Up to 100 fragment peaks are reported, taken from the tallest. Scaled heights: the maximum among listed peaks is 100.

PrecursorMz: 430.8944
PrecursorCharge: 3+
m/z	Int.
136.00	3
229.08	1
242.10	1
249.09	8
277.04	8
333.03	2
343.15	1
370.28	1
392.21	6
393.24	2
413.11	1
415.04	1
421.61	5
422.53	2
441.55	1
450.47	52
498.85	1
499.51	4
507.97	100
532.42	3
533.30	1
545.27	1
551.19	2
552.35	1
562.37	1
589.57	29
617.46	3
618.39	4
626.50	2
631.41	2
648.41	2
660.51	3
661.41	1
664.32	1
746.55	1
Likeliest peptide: LYDPEKEQLR
Assignment confidence: very strong, 99%
Alternatives: none
PTMs: none
Theoretical neutral mass: 1289.6616 Da
Mass error: -0.2 ppm
Cleavages seen: 4 of 9
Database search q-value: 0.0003
Observed mass: 1289.661 Da
Order not shown by the fragments: P4-E5, K6-R10
Peak annotations: [(450.47, "y7++"), (507.97, "y8++"), (589.57, "y9++"), (277.04, "b2"), (392.21, "b3"), (618.39, "b5"), (249.09, "a2"), (136.00, "immonium Y"), (393.24, "b3 M+1")]

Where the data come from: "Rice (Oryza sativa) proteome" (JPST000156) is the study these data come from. Sample: Oryza sativa. The sample: material: undifferentiated cultured cells; extract: tryptic digest. Digestion: trypsin. Acquired on LTQ Orbitrap. MS2 resolution: low (0.5 m/z tolerance).